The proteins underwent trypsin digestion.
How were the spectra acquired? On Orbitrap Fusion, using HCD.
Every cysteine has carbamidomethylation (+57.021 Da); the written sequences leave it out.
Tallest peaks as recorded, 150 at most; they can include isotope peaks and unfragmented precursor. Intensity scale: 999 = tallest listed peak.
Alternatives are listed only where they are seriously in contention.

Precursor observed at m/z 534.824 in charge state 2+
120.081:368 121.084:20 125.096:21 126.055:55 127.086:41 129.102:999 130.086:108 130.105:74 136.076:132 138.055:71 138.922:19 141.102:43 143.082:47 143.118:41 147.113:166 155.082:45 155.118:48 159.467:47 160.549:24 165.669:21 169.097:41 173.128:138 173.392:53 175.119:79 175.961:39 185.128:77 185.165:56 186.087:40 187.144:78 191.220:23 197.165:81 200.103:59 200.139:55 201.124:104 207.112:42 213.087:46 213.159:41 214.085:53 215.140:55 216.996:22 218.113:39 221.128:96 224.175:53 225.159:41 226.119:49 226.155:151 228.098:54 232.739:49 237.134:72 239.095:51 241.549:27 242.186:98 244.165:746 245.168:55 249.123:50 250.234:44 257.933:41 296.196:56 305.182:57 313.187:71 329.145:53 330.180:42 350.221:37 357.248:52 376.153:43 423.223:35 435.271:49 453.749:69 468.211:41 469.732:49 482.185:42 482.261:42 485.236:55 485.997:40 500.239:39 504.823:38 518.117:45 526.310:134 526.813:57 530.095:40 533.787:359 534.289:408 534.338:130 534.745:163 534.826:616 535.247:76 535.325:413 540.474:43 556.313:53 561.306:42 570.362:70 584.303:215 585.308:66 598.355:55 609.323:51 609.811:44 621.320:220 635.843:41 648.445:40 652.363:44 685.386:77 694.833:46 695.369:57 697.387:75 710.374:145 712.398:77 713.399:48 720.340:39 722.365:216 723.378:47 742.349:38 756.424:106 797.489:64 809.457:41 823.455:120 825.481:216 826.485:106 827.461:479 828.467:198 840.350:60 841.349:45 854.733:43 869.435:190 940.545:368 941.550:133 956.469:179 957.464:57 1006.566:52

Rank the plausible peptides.
KLQDINLPK (confidence 0.99)

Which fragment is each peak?
147.113  y1
244.165  y2
357.248  y3
827.461  y7
940.545  y8
242.186  b2
598.355  b5
712.398  b6
825.481  b7
129.102  y1-H2O
130.086  y1-NH3
226.155  y2-H2O
809.457  y7-H2O
224.175  b2-H2O
225.159  b2-NH3
695.369  b6-NH3
570.362  a5
797.489  a7
526.310  precursor-NH3++
534.826  precursor++
130.105  y1-H2O M+1
245.168  y2 M+1
526.813  precursor-NH3++ M+1
535.325  precursor++ M+1
713.399  b6 M+1
826.485  b7 M+1
828.467  y7 M+1
941.550  y8 M+1